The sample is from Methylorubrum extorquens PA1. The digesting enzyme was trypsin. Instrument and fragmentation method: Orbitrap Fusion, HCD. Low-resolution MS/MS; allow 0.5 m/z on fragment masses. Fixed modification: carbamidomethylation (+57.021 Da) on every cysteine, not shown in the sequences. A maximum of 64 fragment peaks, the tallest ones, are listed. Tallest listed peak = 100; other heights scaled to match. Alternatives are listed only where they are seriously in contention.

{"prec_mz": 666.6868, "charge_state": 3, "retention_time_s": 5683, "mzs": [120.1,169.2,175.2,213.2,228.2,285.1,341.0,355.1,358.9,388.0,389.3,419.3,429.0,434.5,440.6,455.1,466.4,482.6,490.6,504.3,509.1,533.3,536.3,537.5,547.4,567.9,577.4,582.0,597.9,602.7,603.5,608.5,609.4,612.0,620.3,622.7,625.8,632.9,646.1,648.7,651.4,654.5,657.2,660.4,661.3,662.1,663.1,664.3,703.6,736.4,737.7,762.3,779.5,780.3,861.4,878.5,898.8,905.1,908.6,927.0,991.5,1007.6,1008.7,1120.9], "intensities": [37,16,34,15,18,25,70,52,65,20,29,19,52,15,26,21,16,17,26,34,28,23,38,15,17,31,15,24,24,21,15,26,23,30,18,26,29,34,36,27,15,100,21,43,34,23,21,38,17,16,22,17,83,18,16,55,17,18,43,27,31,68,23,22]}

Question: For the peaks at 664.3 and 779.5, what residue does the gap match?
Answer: The gap amounts to 115.2; the matching residue is aspartate (D) at residue mass 115.0.

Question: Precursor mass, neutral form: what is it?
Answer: Result 1997.039 Da; calc: (m/z − 1.00728) × 3.

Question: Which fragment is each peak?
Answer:
175.2,y1+
389.3,y3+
536.3,y4+
664.3,y5+
779.5,y6+
878.5,y7+
991.5,y8+
908.6,b8+
455.1,b8++
1007.6,b9+
504.3,b9++
1120.9,b10+
762.3,y6-NH3+
861.4,y7-NH3+
120.1,imm(F)
537.5,y4+ M+1
780.3,y6+ M+1
1008.7,b9+ M+1

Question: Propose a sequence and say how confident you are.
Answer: NELHPGLFVLVDQFVDR (0.99)

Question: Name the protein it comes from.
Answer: S-methyl-5'-thioadenosine phosphorylase (mtnP, A0AAX3WB10), residues 94 to 110.

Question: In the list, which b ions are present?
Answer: b8, b9 and b10.

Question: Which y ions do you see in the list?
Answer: y1, y3, y4, y5, y6, y7 and y8.